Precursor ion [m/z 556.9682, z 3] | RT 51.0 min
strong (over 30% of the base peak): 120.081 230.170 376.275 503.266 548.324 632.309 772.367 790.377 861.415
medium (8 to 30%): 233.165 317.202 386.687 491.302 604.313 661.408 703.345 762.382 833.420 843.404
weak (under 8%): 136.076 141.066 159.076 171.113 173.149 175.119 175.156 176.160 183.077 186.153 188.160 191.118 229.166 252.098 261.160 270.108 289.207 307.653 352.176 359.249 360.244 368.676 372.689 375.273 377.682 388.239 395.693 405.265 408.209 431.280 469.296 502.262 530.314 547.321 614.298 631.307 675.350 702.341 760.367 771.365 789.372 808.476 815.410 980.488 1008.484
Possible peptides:
* [TMT6plex]-SADEASAFIGDK[TMT6plex] (confidence 99%)
Chemical formula: C67[13C]8H119N15[15N]2O25; Monoisotopic mass: 1667.8772 Da; Explained intensity: 90%; Bond coverage: 11 of 11; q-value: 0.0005; Taxon: Pisum sativum; Precursor neutral mass: 1667.883 Da; Order taken from the database: none
Annotated peaks: 120.08 [immonium F], 548.32 [y3], 632.31 [b4], 376.28 [y1], 772.37 [b6-H2O], 503.27 [b3], 230.17 [whole tag], 790.38 [b6], 861.42 [b7], 703.35 [b5], 661.41 [y4], 491.30 [y2], 843.40 [b7-H2O], 833.42 [a7], 762.38 [a6], 233.17 [int. FI-CO], 604.31 [a4], 317.20 [b1], 388.24 [b2], 675.35 [a5], 1008.48 [b8], 141.07 [int. AS-H2O], 980.49 [a8], 808.48 [y5], 360.24 [a2], 289.21 [a1], 614.30 [b4-H2O], 530.31 [y3-H2O], 359.25 [y1-NH3], 159.08 [int. AS], 171.11 [int. IG], 261.16 [int. FI]

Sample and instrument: Taxonomy: Lathyrus oleraceus subsp. oleraceus. Experimental condition: material: seed protein isolate. Proteolytic enzyme: trypsin. For these measurements the instrument was Q Exactive and fragmentation was done by HCD.